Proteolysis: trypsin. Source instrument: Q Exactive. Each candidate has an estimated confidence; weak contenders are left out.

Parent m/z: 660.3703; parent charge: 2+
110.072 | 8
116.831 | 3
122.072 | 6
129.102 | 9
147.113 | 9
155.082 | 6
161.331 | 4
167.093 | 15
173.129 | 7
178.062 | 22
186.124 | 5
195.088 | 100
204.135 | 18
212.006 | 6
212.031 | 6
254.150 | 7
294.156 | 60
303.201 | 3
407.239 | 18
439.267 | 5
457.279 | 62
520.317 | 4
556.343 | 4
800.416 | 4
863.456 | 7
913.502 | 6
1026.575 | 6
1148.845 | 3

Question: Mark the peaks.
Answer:
  195.088 b2
  457.279 y5
  294.156 b3
  407.239 b4
  204.135 y2
  167.093 a2
  129.102 y1-H2O
  147.113 y1
  110.072 H immonium
  254.150 int. VPG
  863.456 b8
  1026.575 y10
  155.082 int. PG
  913.502 y9
  186.124 y2-H2O
  520.317 b5
  800.416 y8
  556.343 y6
  303.201 y3

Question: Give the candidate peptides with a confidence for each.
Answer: GHVLLEDVPGVGK
Match probability: 99%

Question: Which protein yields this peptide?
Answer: Uncharacterized protein YeaC (yeaC, P94474), residues 40 to 52.